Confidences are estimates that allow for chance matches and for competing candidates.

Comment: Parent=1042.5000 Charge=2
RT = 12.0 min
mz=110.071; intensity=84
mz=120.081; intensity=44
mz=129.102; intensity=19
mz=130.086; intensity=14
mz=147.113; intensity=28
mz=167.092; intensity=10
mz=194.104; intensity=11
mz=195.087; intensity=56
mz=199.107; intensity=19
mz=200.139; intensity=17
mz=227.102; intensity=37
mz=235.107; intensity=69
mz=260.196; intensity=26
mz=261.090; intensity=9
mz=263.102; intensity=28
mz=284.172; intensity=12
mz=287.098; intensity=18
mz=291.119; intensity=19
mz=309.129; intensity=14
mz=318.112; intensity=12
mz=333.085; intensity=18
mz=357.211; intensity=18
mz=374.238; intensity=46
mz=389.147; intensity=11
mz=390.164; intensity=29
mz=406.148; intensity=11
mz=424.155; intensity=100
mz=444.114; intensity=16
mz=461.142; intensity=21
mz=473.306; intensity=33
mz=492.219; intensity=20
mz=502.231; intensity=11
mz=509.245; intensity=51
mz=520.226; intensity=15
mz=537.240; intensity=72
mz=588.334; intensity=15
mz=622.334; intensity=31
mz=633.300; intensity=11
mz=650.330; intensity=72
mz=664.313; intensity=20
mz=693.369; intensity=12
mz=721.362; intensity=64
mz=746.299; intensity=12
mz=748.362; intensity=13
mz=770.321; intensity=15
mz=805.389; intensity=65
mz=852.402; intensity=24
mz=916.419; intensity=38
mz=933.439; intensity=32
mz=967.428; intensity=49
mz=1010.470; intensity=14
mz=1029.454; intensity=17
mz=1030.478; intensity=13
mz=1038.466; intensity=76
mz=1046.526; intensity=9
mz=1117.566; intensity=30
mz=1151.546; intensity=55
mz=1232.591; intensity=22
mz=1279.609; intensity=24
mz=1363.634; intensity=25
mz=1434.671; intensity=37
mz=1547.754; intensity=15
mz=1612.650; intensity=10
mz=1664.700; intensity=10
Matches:
- HGNDLLAMDAIQGC(+57.02)DVNLK [0.99]
Elemental formula: C86H142N26O30S2; Calculated monoisotopic mass: 2082.9827 Da; Precursor error: +1.3 ppm; Share of listed intensity explained: 77%; Backbone bonds with an ion: 17 of 18; Stretches of unproven order: H1-G2
Fragment assignments: 147.113 y1, 260.196 y2, 374.238 y3, 473.306 y4, 588.334 y5, 748.362 y6, 805.389 y7, 933.439 y8, 1046.526 y9, 1117.566 y10, 1232.591 y11, 1363.634 y12, 1434.671 y13, 1547.754 y14, 195.087 b2, 309.129 b3, 424.155 b4, 537.240 b5, 650.330 b6, 721.362 b7, 852.402 b8, 967.428 b9, 1038.466 b10, 1151.546 b11, 1279.609 b12, 129.102 y1-H2O, 130.086 y1-NH3, 357.211 y3-NH3, 916.419 y8-NH3, 291.119 b3-H2O, 406.148 b4-H2O, 633.300 b6-NH3, 167.092 a2, 509.245 a5, 622.334 a6, 693.369 a7, 1010.470 a10, 287.098 internal-GND, 318.112 internal-AMD, 333.085 internal-GC(+57.02)D, 389.147 internal-AMDA, 461.142 internal-QGC(+57.02)D, 110.071 immonium H

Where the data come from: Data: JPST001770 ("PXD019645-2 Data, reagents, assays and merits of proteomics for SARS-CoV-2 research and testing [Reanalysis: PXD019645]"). Digestion: trypsin. The spectra were recorded on Orbitrap Fusion Lumos.